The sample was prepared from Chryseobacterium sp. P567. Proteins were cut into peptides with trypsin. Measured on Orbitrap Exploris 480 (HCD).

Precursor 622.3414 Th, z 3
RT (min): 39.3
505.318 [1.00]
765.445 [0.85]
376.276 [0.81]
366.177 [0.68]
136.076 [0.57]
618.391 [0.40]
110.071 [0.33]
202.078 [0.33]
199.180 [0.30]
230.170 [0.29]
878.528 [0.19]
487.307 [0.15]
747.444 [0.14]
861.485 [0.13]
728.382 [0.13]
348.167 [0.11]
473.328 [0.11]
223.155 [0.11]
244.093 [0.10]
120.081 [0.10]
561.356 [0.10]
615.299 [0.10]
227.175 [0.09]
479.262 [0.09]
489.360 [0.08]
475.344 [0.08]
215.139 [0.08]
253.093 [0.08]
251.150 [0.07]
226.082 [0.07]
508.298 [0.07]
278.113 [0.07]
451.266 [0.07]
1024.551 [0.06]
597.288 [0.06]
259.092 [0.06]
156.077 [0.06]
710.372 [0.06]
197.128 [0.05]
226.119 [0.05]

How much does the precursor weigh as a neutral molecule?
(m/z − 1.00728) × 3 = 1864.002 Da.

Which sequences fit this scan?
IIGSVEELYNEIEK[TMT6plex], firm, 99%

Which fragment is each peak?
505.318,y2
376.276,y1
136.076,imm(Y)
199.180,a2
230.170,cleaved tag
487.307,y2-H2O
747.444,y4
861.485,y5
728.382,b7
244.093,int NE
227.175,b2
226.082,int NE-H2O
278.113,int YN
1024.551,y6
259.092,int EE
710.372,b7-H2O

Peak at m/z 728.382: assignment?
Identity of m/z 728.382: b7 - the first 7 residues (IIGSVEE), charge 1+.

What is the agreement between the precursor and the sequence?
Calculated m/z: 622.3417; error: -0.5 ppm.